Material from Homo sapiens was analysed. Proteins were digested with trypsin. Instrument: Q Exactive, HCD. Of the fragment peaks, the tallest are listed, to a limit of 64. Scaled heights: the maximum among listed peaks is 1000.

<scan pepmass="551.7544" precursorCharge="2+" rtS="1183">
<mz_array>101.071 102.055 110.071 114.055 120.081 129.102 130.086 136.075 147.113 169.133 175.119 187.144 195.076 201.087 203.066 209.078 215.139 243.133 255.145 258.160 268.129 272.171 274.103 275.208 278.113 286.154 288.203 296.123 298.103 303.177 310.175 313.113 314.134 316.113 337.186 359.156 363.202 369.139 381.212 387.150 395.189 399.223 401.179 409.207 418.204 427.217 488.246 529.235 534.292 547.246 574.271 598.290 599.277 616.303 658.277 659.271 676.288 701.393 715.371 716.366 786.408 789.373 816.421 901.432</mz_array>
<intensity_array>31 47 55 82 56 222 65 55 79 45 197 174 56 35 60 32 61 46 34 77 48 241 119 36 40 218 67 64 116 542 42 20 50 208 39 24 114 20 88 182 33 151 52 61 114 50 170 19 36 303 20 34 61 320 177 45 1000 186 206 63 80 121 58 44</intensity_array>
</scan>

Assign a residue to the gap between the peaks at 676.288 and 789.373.
Gap 113.085: leucine or isoleucine (L/I), residue mass 113.084.

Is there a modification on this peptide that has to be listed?
Yes; cyclisation to pyroglutamate on the N-terminus.

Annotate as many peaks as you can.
{"y1": 175.119, "y2": 303.177, "y3": 418.204, "y4": 547.246, "y5": 676.288, "y6": 789.373, "y6^2+": 395.189, "b3": 314.134, "b4": 427.217, "y2-NH3": 286.154, "y3-NH3": 401.179, "y4-H2O": 529.235, "y5-H2O": 658.277, "b2-H2O": 195.076, "b3-H2O": 296.123, "b4-H2O": 409.207, "a4": 399.223, "TI-CO internal": 187.144, "TI internal": 215.139, "IE internal": 243.133, "Imm-Q": 101.071, "Imm-E": 102.055}

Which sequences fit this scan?
(pyro)-QTTIEEDQR (prob. 99%)

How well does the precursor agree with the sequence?
Calc. m/z 551.7542, error +0.4 ppm.

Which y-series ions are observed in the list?
y1, y2, y3, y4, y5 and y6.

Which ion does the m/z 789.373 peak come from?
The identity of the m/z 789.373 peak is y6: the last 6 residues (IEEDQR), charge 1+.

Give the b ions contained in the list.
b3 and b4.